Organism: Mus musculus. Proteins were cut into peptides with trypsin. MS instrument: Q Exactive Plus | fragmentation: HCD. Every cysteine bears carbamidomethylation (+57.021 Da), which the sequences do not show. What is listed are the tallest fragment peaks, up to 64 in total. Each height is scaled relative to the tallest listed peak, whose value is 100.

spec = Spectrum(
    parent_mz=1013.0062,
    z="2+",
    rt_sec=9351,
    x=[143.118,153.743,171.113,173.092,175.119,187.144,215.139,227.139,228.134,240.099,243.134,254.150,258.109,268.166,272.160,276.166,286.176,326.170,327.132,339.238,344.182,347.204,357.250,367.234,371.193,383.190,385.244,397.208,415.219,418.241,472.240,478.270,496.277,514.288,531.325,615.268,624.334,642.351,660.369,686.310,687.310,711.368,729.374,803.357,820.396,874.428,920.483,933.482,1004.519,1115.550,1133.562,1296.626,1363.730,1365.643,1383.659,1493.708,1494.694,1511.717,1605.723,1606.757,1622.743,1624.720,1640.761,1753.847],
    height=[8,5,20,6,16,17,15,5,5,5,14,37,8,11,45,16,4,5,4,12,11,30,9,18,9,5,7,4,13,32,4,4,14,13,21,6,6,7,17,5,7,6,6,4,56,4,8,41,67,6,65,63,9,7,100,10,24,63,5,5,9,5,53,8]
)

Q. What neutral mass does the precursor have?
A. From (m/z − 1.00728) × 2 we get 2023.998 Da.

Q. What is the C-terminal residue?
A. The residue is arginine (R).

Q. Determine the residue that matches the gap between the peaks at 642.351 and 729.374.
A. The interval measures 87.023 and matches serine (S), residue mass 87.032.

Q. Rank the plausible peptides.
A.
1) VATLEQSYEALCELAATR, almost certain

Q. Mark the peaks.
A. 143.118 a2, 171.113 b2, 173.092 internal-AT, 175.119 y1, 187.144 internal-TL-CO, 215.139 internal-TL, 240.099 internal-EQ-H2O, 243.134 internal-LE, 254.150 b3-H2O, 258.109 internal-EQ, 268.166 internal-ATL-H2O, 272.160 b3, 276.166 y2, 286.176 internal-ATL, 326.170 internal-TLE-H2O, 344.182 internal-TLE, 347.204 y3, 357.250 a4, 367.234 b4-H2O, 371.193 internal-LEQ, 385.244 b4, 415.219 internal-ATLE, 418.241 y4, 472.240 internal-TLEQ, 496.277 b5-H2O, 514.288 b5, 531.325 y5, 624.334 b6-H2O, 642.351 b6, 660.369 y6, 711.368 b7-H2O, 729.374 b7, 820.396 y7, 874.428 b8-H2O, 933.482 y8, 1004.519 y9, 1115.550 y10-H2O, 1133.562 y10, 1296.626 y11, 1365.643 b12, 1383.659 y12, 1493.708 y13-H2O, 1511.717 y13, 1622.743 y14-H2O, 1640.761 y14, 1753.847 y15